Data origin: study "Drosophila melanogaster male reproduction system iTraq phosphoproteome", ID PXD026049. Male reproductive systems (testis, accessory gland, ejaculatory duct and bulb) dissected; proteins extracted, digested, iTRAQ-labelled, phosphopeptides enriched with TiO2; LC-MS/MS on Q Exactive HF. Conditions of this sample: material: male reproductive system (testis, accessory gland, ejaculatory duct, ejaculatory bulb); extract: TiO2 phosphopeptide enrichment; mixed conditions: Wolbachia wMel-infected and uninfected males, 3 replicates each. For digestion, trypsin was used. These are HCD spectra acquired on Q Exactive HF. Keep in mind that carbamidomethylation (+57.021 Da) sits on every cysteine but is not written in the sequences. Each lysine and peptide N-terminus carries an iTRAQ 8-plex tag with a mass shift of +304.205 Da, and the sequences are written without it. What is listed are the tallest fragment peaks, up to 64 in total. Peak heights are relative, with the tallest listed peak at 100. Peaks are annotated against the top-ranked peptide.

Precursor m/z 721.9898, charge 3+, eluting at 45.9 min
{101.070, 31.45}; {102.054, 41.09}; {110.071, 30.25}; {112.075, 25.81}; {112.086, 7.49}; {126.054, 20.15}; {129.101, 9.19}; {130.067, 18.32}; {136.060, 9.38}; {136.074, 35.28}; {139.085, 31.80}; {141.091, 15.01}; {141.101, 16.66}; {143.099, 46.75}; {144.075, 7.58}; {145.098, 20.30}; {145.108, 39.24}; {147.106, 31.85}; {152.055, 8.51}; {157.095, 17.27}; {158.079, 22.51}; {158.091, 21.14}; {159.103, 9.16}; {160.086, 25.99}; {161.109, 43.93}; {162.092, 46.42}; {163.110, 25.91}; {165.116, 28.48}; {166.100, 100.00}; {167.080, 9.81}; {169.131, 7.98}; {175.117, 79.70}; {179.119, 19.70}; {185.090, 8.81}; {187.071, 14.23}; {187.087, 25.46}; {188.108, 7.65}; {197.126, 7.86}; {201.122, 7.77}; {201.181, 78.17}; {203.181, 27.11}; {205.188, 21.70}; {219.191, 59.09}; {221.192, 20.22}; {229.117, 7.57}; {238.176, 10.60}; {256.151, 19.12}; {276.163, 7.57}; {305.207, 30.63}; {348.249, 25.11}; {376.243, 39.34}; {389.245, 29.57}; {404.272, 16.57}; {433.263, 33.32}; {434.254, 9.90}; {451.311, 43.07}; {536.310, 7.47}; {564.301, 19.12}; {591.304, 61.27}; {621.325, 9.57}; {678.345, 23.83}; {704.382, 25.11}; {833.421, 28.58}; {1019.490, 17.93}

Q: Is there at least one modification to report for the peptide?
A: The answer is yes: phosphorylation on S7.

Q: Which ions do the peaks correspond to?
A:
101.070	Imm-Q
102.054	Imm-E
112.086	Imm-R-NH3
158.091	y1-NH3
175.117	y1
276.163	y2
305.207	intact tag
348.249	a1
376.243	b1
389.245	y3
433.263	b2
536.310	a3
564.301	b3
591.304	y5
621.325	b4
678.345	b5
704.382	y6
833.421	y7
1019.490	y9

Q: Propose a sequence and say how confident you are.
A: AGMGGGS(ph)QDGEEISDLTR
Estimated confidence: 0.99

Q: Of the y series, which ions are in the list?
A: y1, y2, y3, y5, y6, y7 and y9.

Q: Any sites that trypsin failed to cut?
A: The peptide contains none.